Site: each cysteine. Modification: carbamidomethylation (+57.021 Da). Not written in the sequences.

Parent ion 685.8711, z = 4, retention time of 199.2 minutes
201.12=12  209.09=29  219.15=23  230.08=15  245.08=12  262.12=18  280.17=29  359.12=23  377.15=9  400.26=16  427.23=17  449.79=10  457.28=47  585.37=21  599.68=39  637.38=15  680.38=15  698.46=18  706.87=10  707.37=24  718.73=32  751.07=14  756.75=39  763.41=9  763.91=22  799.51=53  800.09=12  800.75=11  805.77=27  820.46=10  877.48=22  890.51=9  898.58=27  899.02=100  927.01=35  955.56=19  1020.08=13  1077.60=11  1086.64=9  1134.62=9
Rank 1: EPVFNDELPARILCGMVTIKPNVK (firm, 99%)
Mods: only the fixed ones | Elemental formula: C122H202N32O35S2 | Protein: Flavin-containing monooxygenase 3 (Fmo3, P97501) | Protein positions: 281-304 | Residues whose order the peaks leave open: E1-V3, P9-I12, L13-C14, G15-M16, P21-K24
Fragment ions:
201.12=12 [internal VT]  209.09=29 [b2-H2O]  219.15=23 [unknown]  230.08=15 [internal ND]  245.08=12 [unknown]  262.12=18 [internal FN]  280.17=29 [unknown]  359.12=23 [internal NDE]  377.15=9 [internal FND]  400.26=16 [y7^2]  427.23=17 [unknown]  449.79=10 [y8^2]  457.28=47 [y4]  585.37=21 [y5]  599.68=39 [y16^3]  637.38=15 [y17^3]  680.38=15 [y12^2]  698.46=18 [y6]  706.87=10 [unknown]  707.37=24 [unknown]  718.73=32 [y19^3]  751.07=14 [unknown]  756.75=39 [y20^3]  763.41=9 [unknown]  763.91=22 [unknown]  799.51=53 [y7]  800.09=12 [unknown]  800.75=11 [unknown]  805.77=27 [y21^3]  820.46=10 [unknown]  877.48=22 [unknown]  890.51=9 [y16-NH3^2]  898.58=27 [y8]  899.02=100 [y16^2]  927.01=35 [unknown]  955.56=19 [y17^2]  1020.08=13 [y18^2]  1077.60=11 [y19^2]  1086.64=9 [y10]  1134.62=9 [y20^2]

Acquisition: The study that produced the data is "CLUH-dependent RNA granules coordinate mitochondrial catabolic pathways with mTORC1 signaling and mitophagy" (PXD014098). The origin of the sample is Mus musculus. The study asks how the mRNA-binding protein CLUH organises mitochondrial metabolism in liver cells in response to nutrients. Label-free proteomics compared primary hepatocytes from liver-specific Cluh knockout mice and wild-type littermates, under basal glucose-rich medium and after 2 h of HBSS starvation. Sample conditions: material: primary hepatocytes; genotype: liver-specific Cluh knockout. The proteins underwent trypsin digestion. Tandem mass spectra were obtained on Q Exactive by means of HCD fragmentation.